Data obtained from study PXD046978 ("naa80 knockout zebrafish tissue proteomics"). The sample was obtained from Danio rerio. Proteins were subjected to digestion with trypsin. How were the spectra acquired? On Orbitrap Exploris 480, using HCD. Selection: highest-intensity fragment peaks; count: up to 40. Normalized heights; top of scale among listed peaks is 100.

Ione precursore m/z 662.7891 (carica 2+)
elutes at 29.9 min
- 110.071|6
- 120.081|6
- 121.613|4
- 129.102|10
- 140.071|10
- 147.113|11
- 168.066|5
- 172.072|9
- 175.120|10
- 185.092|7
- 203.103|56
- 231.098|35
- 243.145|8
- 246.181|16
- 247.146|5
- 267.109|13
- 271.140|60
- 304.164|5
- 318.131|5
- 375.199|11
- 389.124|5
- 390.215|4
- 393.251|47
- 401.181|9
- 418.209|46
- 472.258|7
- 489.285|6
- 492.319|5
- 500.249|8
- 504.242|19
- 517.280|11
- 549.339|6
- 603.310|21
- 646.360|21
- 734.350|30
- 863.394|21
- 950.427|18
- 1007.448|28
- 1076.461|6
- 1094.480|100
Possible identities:
  TESGSEMVEAER (0.99)
Chemical formula: C51H85N15O24S | Precursor error: +1.8 ppm | Explained intensity: 51% | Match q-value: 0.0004 | From protein: Complement C3a.1 precursor (c3a.1, A0A8M1P7C1) | Position in protein: 327-338 | Species: Danio rerio | Measured neutral mass: 1323.564 Da | Termini: one end was not made by the enzyme | Order taken from the database: T1-E2
Peak assignments: {"y1": 175.120, "y2": 304.164, "y3": 375.199, "y4": 504.242, "y5": 603.310, "y6": 734.350, "y7": 863.394, "y8": 950.427, "y9": 1007.448, "y10": 1094.480, "b2": 231.098, "b3": 318.131, "y10-H2O": 1076.461, "a2": 203.103}